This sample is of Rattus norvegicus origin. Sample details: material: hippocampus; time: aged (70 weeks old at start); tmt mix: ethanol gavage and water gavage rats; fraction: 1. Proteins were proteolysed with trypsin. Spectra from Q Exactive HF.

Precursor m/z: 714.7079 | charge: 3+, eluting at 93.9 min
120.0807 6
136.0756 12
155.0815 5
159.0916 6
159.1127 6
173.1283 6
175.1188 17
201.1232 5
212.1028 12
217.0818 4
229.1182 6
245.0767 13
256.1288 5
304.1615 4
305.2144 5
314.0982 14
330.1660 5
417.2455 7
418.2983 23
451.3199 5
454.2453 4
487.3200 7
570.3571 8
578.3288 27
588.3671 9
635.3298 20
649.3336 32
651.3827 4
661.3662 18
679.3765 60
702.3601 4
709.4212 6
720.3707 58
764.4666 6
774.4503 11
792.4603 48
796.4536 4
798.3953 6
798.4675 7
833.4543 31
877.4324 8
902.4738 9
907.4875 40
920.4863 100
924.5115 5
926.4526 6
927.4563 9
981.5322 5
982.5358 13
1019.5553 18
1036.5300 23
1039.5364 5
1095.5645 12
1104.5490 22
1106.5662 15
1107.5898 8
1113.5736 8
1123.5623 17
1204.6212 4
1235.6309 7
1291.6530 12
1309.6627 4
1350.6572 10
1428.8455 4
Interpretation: [TMTpro]-LC[Carbamidomethyl]TLDESVSLATMIER (0.99)
Modified residues: a TMTpro tag on the N-terminus and carbamidomethylation on C2; Theoretical neutral mass: 2141.1033 Da; Mass error: -0.7 ppm; Matched intensity: 72%; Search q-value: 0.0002; Observed mass: 2141.102 Da
Peak annotations:
- 175.1188: y1
- 304.1615: y2
- 417.2455: y3
- 649.3336: y5
- 720.3707: y6
- 833.4543: y7
- 920.4863: y8
- 1019.5553: y9
- 1235.6309: y11
- 1350.6572: y12
- 418.2983: b1
- 578.3288: b2
- 679.3765: b3
- 792.4603: b4
- 907.4875: b5
- 1036.5300: b6
- 1123.5623: b7
- 1309.6627: b9
- 702.3601: y6-18
- 902.4738: y8-18
- 661.3662: b3-18
- 774.4503: b4-18
- 1204.6212: b8-18
- 1291.6530: b9-18
- 651.3827: a3
- 764.4666: a4
- 1095.5645: a7
- 173.1283: SL-28 internal
- 201.1232: SL internal
- 217.0818: ES internal
- 229.1182: LD internal
- 245.0767: DE internal
- 330.1660: TLD internal
- 305.2144: intact tag